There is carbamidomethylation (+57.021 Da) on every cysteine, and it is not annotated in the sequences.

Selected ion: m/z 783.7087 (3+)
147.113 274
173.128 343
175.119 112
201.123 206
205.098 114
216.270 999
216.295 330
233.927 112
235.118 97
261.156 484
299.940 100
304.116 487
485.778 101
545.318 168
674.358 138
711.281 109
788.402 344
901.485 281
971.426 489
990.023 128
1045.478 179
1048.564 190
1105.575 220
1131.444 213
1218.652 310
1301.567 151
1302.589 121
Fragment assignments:
147.113: y1
261.156: y2
971.426: y8
1131.444: y9
1301.567: y11
545.318: b4
674.358: b5
788.402: b6
901.485: b7
1048.564: b8
1105.575: b9
1218.652: b10
205.098: FG internal
235.118: PH internal
Possible peptides:
1. RFIQENIFGICPHMTEDNK, secure, 99%
Elemental formula: C102H157N29O31S2; Theoretical neutral mass: 2348.1042 Da; Error: +0.0 ppm; Explained intensity: 51%; Protein's organism: Bos taurus; Precursor neutral mass: 2348.104 Da; Residues whose order the peaks leave open: R1-Q4, P12-D17

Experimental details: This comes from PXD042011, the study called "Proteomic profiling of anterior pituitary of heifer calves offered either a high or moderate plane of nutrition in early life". The sample was taken from Bos taurus. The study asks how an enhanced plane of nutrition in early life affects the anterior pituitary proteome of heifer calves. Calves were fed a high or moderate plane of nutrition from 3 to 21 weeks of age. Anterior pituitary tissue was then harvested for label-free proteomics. Sample details: material: anterior pituitary; treatment: high plane of nutrition; time: 21 weeks of age. Digestion: trypsin. Instrument and fragmentation method: Q Exactive HF, HCD.